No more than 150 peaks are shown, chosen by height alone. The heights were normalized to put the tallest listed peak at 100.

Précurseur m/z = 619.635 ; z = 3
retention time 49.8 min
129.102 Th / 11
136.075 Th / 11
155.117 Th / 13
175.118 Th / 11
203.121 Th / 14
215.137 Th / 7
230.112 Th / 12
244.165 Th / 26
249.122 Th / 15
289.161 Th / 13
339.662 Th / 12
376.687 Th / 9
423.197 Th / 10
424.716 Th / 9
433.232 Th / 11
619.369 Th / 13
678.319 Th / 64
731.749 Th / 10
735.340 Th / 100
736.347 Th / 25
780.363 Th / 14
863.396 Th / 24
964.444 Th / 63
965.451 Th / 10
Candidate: FEK[GG]NFITQGPYENR
P(correct): 0.99
Modifications: a diglycine remnant of ubiquitin on K3 | Elemental formula: C83H121N23O26 | Monoisotopic mass: 1855.8853 Da | Bonds covered: 7 of 13 | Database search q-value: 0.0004 | Precursor neutral mass: 1855.883 Da
Labelled peaks:
y6 735.340
y5 678.319
y8 964.444
y6 iso1 736.347
y7 863.396
a2 249.122
b5 780.363
y2 289.161
int(TQ) 230.112
y5++ 339.662
imm Y 136.075
y1 175.118
y7-H2O++ 423.197
y8 iso1 965.451
int(IT) 215.137

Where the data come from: In terms of species, the sample is from Mus musculus. Urea lysis, DTT reduction, iodoacetamide alkylation, trypsin digestion, C18 desalting, K-ε-GG antibody enrichment (PTMScan); nanoLC on 30 cm C18 column, Q Exactive Plus data-dependent top 10, positive mode. Recorded for this sample: material: macrophages; treatment: vehicle (PBS); extract: K-ε-GG ubiquitin remnant peptide enrichment. The enzyme used for digestion was trypsin. Precursor fragmentation: HCD.